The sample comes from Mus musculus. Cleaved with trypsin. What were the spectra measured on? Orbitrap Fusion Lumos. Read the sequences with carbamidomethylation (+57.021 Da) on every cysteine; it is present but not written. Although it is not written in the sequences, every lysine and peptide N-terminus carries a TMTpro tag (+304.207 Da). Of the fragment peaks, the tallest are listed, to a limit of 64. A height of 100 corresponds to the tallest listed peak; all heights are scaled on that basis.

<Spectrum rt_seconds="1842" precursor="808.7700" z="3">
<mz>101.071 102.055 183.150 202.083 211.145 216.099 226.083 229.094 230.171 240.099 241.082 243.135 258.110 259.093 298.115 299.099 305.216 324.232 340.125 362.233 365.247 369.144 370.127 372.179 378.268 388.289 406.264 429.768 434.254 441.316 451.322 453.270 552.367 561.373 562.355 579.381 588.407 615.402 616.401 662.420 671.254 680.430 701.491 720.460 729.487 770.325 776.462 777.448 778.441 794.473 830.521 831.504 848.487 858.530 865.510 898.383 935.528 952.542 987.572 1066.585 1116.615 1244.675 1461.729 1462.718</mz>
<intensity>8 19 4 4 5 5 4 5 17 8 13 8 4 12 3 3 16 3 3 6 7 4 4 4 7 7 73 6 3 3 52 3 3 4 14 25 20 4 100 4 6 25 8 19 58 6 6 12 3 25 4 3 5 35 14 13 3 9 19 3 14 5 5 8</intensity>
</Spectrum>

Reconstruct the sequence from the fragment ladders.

Since the precursor at m/z 808.7700 has charge 3+, its neutral mass is 2423.288 Da.

The y series goes from the C-terminus, and its starting value is water plus a proton (19.018):
y1 451.322: +432.304 = K(+304.21)
y2 579.381: +128.059 = Q
y3 680.430: +101.049 = T
y4 794.473: +114.043 = N
y5 865.510: +71.037 = A
y6 952.542: +87.032 = S
y7 1066.585: +114.043 = N
Difference between MH+ and the last y ion: 1357.71 = residues left unassigned

b-ion ladder, read starting at the N-terminus, from a single proton (1.007):
b1 406.264: +405.257 = T with the terminal +304.21
b3 616.401: +210.137 = maybe L/I + P; order not shown
b4 729.487: +113.086 = L/I
b5 858.530: +129.043 = E
b6 987.572: +129.042 = E
b7 1116.615: +129.043 = E
b8 1244.675: +128.060 = Q

The complement of y 1066.585 lies 114.04 from b 1244.675: N

That gives T(210.137 Da)LEEEQNNSANTQK; these steps do not settle the rest. L = Leu or Ile.

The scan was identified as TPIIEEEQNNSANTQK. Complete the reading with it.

210.137 Da is PI, whose residues add up to 210.137.
The peptide's calculated mass is 2423.279 Da.

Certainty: very strong, 99%
Peak assignments:
* 451.322 = y1
* 579.381 = y2
* 680.430 = y3
* 794.473 = y4
* 865.510 = y5
* 952.542 = y6
* 1066.585 = y7
* 406.264 = b1
* 616.401 = b3
* 729.487 = b4
* 858.530 = b5
* 987.572 = b6
* 1116.615 = b7
* 1244.675 = b8
* 561.373 = y2-H2O
* 562.355 = y2-NH3
* 662.420 = y3-H2O
* 776.462 = y4-H2O
* 777.448 = y4-NH3
* 848.487 = y5-NH3
* 378.268 = a1
* 588.407 = a3
* 701.491 = a4
* 183.150 = int(PI-CO)
* 202.083 = int(NS)
* 211.145 = int(PI)
* 216.099 = int(NT)
* 229.094 = int(NN)
* 240.099 = int(EQ-H2O)
* 241.082 = int(EE-H2O)
* 243.135 = int(IE)
* 258.110 = int(EQ)
* 259.093 = int(EE)
* 324.232 = int(PII)
* 372.179 = int(IEE)
* 453.270 = int(PIIE)
* 101.071 = imm(Q)
* 102.055 = imm(E)
* 305.216 = cleaved tag